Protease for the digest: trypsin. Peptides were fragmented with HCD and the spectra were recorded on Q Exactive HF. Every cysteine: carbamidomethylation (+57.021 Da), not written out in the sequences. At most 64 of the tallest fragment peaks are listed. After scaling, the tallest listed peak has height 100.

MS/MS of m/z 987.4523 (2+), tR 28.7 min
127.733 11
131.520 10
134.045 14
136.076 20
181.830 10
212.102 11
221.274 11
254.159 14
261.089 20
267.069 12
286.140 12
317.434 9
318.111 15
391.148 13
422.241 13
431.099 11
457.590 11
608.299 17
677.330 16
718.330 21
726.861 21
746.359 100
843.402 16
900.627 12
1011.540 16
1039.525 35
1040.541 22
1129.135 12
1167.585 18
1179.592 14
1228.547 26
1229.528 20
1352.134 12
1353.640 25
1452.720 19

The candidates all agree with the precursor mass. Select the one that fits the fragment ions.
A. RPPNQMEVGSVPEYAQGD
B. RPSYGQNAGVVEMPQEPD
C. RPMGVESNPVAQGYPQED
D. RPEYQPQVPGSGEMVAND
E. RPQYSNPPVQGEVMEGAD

Selected: E, RPQYSNPPVQGEVMEGAD.

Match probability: 99%
Fragment ions: y1 (134.045), Y immonium (136.076), NP internal (212.102), b2 (254.159), ME internal (261.089), GEV internal (286.140), MEG internal (318.111), y4 (391.148), PPVQ internal (422.241), PPVQGE internal (608.299), b12^2 (677.330), b13^2 (726.861), b6 (746.359), b7 (843.402), a9 (1011.540), b9 (1039.525), b10 (1167.585), y12 (1228.547), b12 (1353.640), b13 (1452.720)